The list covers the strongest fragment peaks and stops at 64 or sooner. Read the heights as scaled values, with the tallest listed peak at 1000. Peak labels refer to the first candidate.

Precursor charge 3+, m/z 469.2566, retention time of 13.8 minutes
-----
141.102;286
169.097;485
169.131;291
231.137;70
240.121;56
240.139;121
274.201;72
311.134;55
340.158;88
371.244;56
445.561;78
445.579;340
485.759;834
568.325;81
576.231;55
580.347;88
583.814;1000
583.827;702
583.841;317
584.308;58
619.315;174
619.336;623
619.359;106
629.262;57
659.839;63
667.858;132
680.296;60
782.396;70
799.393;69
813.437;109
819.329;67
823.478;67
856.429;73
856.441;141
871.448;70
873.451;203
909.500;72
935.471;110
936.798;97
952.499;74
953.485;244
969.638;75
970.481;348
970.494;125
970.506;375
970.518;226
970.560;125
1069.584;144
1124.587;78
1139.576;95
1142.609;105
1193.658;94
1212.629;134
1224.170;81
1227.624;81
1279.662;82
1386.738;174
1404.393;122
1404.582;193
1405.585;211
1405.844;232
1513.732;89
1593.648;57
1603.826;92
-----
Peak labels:
ion	m/z
y8	873.45
y9	970.51
y9++	485.76
y10	1069.58
y11++	583.81
y12++	619.34
y13++	667.86
y13+++	445.58
b2	169.10
b3	240.14
y7-NH3	799.39
y8-NH3	856.43
y9-H2O	952.50
y9-NH3	953.49
a2	141.10
y11++ 13C	584.31
Candidate peptides: {"APAPVPGGEAERVR": "90%"}
Error: +0.4 ppm
Intensity explained: 45%
Bond coverage: 6 of 13
Observed mass: 1404.748 Da
Order not fixed by the main ion series: G7-R14

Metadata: In terms of species, the sample is from Homo sapiens. Recorded for this sample: run type: fraction series; strain: IHW09043; material: HLA-homozygous B lymphoblastoid cells; medium: RPMI with 15% fetal bovine serum and sodium pyruvate; extract: HLA-DQ-bound peptides (SPVL3 antibody affinity eluate); fraction: RP-HPLC fraction 16. The peptides went into the measurement without being digested by a protease. The measurements were made on TripleTOF 5600.